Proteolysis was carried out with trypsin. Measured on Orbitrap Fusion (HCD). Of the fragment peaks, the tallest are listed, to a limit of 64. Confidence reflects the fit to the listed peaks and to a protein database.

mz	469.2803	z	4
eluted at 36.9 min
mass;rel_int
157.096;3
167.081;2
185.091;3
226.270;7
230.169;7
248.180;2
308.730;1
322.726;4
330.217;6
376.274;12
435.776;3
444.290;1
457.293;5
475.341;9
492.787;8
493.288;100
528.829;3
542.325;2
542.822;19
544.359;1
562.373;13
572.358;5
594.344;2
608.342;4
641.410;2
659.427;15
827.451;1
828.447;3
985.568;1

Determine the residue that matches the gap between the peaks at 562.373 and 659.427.
The distance between the peaks is 97.054, which fits the residue mass of proline (P), 97.053.

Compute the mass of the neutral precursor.
Using (m/z − 1.00728) × 4, the mass is 1873.092 Da.

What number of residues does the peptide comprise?
Residue count: 11.

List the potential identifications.
[TMT6plex]-GK[TMT6plex]PEDVMPSVK[TMT6plex] - 99%

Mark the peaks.
| m/z | ion |
|---|---|
| 493.288 | b5++ |
| 542.822 | b6++ |
| 659.427 | y4 |
| 562.373 | y3 |
| 376.274 | y1 |
| 475.341 | y2 |
| 230.169 | intact tag |
| 330.217 | y4++ |
| 608.342 | b7++ |
| 322.726 | b2++ |
| 435.776 | b4++ |
| 185.091 | internal-PS |
| 157.096 | internal-PS-CO |
| 641.410 | y4-H2O |
| 167.081 | internal-PS-H2O |
| 985.568 | b5 |
| 544.359 | y3-H2O |

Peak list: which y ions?
y1, y2, y3 and y4.